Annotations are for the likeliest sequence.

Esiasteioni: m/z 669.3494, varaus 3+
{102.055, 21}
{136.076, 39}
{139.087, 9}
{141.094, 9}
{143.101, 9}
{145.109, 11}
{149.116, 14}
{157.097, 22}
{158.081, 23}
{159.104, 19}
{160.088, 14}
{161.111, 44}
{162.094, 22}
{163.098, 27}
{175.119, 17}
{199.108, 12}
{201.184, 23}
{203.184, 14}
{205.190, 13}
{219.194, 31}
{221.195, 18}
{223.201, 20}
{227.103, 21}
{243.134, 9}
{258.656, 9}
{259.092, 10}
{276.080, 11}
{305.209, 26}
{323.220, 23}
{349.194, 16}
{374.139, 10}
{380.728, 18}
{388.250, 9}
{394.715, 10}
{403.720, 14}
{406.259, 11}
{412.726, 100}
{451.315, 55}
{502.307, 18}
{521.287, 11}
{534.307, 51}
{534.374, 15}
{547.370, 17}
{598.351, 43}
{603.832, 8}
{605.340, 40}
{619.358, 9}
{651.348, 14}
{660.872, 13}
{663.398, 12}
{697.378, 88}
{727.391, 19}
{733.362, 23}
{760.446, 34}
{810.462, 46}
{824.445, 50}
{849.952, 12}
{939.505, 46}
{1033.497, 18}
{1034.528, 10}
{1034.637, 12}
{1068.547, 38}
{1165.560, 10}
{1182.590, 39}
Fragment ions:
  451.315 y1
  598.351 y2
  727.391 y3
  824.445 y4
  412.726 y4^2
  406.259 b1
  697.378 b3
  810.462 b4
  939.505 b5
  1068.547 b6
  1182.590 b7
  663.398 y3-CH4SO
  760.446 y4-CH4SO
  380.728 y4-CH4SO^2
  403.720 y4-H2O^2
  1165.560 b7-NH3
  199.108 int(PE-CO)
  227.103 int(PE)
  243.134 int(LE)
  259.092 int(EE)
  374.139 int(PEM(+15.99))
  102.055 imm E
  136.076 imm Y
  305.209 cleaved tag
Sequence: (+304.21)-TQYLEENPEM(+15.99)K(+304.21)
Match confidence: very high
Chemical formula: C73[13C]14H140N20[15N]2O29S
Calculated mass: 2005.0288 Da
Precursor mass error: -1.2 ppm
Explained intensity: 52%
Bond coverage: 9 of 10
Order not fixed by the main ion series: Q2-Y3

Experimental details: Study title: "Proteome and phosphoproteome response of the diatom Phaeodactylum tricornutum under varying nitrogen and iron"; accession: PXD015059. Biological source: Phaeodactylum tricornutum. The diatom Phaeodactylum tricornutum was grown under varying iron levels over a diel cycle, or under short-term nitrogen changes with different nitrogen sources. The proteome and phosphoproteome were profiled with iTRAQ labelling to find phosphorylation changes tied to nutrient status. The sample: material: cells. Enzymatic digestion was performed using trypsin. The data come from LTQ Orbitrap Velos.